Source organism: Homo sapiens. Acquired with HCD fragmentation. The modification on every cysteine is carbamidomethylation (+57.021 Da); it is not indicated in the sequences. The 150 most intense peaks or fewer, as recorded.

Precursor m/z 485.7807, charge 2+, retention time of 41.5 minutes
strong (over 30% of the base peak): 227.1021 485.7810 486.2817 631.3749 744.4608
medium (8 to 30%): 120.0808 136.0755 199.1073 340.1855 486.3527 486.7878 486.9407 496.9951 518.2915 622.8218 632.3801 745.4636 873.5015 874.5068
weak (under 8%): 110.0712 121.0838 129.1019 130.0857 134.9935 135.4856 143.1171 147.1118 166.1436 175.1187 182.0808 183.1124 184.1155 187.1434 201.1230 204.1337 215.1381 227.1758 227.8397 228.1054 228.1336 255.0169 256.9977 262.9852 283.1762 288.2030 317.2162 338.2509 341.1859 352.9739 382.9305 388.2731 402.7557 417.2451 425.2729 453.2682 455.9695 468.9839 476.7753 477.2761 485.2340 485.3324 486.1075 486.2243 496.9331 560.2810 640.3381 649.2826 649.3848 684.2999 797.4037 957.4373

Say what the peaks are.
175.1187 = y1 +R, 288.2030 = y2 +L, 417.2451 = y3 +E, 518.2915 = y4 +T, 631.3749 = y5 +L, 744.4608 = y6 +L, 873.5015 = y7 +Q[Deamidated], 227.1021 = b2 +PQ[Deamidated], 340.1855 = b3 +L, 453.2682 = b4 +L, 199.1073 = a2, 425.2729 = a4, 476.7753 = precursor-H2O++, 485.7810 = precursor++, 187.1434 = internal-LT-CO, 215.1381 = internal-LT, 227.1758 = internal-LL, 228.1054 = b2 13C, 341.1859 = b3 13C, 477.2761 = precursor-H2O++ 13C, 486.2817 = precursor++ 13C, 486.7878 = precursor++ 13C2, 632.3801 = y5 13C, 745.4636 = y6 13C, 874.5068 = y7 13C

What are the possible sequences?
PQ[Deamidated]LLTELR
Estimated probability: 0.99

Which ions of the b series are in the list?
b2, b3 and b4.